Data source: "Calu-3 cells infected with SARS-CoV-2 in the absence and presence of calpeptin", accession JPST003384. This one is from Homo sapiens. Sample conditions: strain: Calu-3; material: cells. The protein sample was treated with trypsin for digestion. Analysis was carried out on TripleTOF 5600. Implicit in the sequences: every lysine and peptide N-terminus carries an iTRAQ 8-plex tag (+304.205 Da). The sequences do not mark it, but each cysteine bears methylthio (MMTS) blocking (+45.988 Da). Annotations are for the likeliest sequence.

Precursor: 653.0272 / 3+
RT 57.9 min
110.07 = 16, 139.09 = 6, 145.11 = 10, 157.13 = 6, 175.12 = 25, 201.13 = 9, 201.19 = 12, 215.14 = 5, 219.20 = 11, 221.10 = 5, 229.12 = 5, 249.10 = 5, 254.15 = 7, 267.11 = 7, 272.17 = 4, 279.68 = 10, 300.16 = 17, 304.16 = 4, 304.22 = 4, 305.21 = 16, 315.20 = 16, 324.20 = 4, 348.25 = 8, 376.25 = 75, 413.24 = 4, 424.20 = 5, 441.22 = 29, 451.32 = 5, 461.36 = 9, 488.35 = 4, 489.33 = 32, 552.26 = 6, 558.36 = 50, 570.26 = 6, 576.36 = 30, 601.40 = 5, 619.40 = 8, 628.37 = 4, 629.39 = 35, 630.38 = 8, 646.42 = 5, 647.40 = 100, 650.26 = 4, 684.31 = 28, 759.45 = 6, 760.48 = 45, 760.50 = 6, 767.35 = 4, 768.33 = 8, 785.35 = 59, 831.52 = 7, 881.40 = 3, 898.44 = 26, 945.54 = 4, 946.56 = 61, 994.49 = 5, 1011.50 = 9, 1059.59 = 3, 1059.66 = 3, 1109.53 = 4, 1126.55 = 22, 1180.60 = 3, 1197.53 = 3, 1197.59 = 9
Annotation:
175.12 y1 +R
304.16 y2 +E
441.22 y3 +H
570.26 y4 +E
684.31 y5 +N
785.35 y6 +T
898.44 y7 +L
1011.50 y8 +L
1126.55 y9 +D
1197.59 y10 +A
376.25 b1 +A
489.33 b2 +L
576.36 b3 +S
647.40 b4 +A
760.48 b5 +I
831.52 b6 +A
946.56 b7 +D
424.20 y3-NH3
552.26 y4-H2O
767.35 y6-H2O
768.33 y6-NH3
881.40 y7-NH3
994.49 y8-NH3
1109.53 y9-NH3
558.36 b3-H2O
629.39 b4-H2O
348.25 a1
619.40 a4
215.14 internal LT
229.12 internal DL
249.10 internal EH-H2O
267.11 internal EH
413.24 internal IADL
110.07 H immonium
305.21 intact tag
Likeliest peptide: ALSAIADLLTNEHER, probability 0.99
Monoisotopic mass: 1956.0583 Da; Cleavages seen: 14 of 14; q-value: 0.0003; Source protein: Catenin delta-1 (CTNND1, O60716); Residues: 711-725